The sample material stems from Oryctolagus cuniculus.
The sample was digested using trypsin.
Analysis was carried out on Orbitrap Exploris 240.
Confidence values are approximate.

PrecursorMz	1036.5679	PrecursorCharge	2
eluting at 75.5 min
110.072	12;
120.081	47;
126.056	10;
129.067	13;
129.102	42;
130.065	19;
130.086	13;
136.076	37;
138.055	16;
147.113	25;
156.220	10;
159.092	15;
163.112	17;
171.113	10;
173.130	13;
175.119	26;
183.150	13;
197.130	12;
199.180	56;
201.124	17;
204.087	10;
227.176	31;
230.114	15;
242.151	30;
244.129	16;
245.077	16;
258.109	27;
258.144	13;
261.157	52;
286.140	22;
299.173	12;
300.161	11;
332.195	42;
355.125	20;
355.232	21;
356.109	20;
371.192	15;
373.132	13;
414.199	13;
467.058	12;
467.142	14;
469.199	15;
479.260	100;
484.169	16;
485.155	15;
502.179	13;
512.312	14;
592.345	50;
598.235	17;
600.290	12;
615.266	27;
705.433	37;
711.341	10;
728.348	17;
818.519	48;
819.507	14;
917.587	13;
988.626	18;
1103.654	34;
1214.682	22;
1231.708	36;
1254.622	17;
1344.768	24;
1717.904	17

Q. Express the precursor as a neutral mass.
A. By the relation M = (m/z − 1.00728) × 2, M is 2071.121 Da.

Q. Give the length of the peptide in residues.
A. 18 residues in total.

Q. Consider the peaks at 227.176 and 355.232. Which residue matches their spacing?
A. That is a gap of 128.056, so it matches glutamine (Q) (residue mass 128.059).

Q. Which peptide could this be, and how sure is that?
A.
- ILQEDELQDAVLLLFANK [99%]

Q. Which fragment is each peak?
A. 147.113 -> y1 +K | 261.157 -> y2 +N | 332.195 -> y3 +A | 479.260 -> y4 +F | 592.345 -> y5 +L | 705.433 -> y6 +L | 818.519 -> y7 +L | 917.587 -> y8 +V | 988.626 -> y9 +A | 1103.654 -> y10 +D | 1231.708 -> y11 +Q | 1717.904 -> y15 | 227.176 -> b2 +IL | 355.232 -> b3 +Q | 728.348 -> b6 +EDE | 1254.622 -> b11 | 129.102 -> y1-H2O | 130.086 -> y1-NH3 | 244.129 -> y2-NH3 | 1214.682 -> y11-NH3 | 199.180 -> a2 | 171.113 -> internal-AV | 230.114 -> internal-QE-CO | 242.151 -> internal-LQ | 245.077 -> internal-ED | 258.109 -> internal-QE | 286.140 -> internal-DAV | 371.192 -> internal-LQE | 414.199 -> internal-QDAV | 502.179 -> internal-QEDE | 120.081 -> imm(F)

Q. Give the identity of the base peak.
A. The ion y4 accounts for m/z 479.260: the last 4 residues (FANK), charge 1+.

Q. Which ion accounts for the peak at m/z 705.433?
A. m/z 705.433: y6, the last 6 residues (LLFANK), charge 1+.

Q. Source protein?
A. ADP ribosylation factor 4 (ARF4, A0A5F9DUZ2), residues 110 to 127.